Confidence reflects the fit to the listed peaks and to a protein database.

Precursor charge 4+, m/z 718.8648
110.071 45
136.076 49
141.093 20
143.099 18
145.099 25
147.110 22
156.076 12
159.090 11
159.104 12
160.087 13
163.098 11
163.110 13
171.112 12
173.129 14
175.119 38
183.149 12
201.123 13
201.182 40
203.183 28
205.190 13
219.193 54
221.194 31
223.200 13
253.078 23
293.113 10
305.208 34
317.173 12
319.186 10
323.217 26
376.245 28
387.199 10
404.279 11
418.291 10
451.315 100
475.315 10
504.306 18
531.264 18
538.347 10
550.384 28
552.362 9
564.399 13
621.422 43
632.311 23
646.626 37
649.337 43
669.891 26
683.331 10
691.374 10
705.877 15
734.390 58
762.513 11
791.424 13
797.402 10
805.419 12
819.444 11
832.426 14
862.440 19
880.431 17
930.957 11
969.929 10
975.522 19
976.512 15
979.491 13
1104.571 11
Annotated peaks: y1 (175.119); y6 (531.264); y7 (632.311); y9 (832.426); b1 (376.245); b2 (475.315); b10²⁺ (649.337); b11²⁺ (705.877); b12²⁺ (734.390); b14²⁺ (819.444); immonium H (110.071)
Suggested sequence: [iTRAQ8plex]-AVVVHAGEDDLGLGGDSGSLSTGNAGGR [high, 90%]
Calculated mass: 2871.4265 Da | Precursor mass error: +1.2 ppm | Backbone bonds with an ion: 10 of 27 | Protein match: Superoxide dismutase [Cu-Zn] (C7M84_014872, A0A3R7Q2U0) | Position in protein: 89-116

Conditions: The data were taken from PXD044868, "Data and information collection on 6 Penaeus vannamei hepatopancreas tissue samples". Species of origin: Penaeus vannamei. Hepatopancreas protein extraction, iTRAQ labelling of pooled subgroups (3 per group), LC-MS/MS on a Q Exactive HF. Conditions of this sample: material: hepatopancreas; treatment: white spot syndrome virus infection; time: 12 h post infection. Digest: trypsin. Tandem mass spectra were obtained on Q Exactive HF.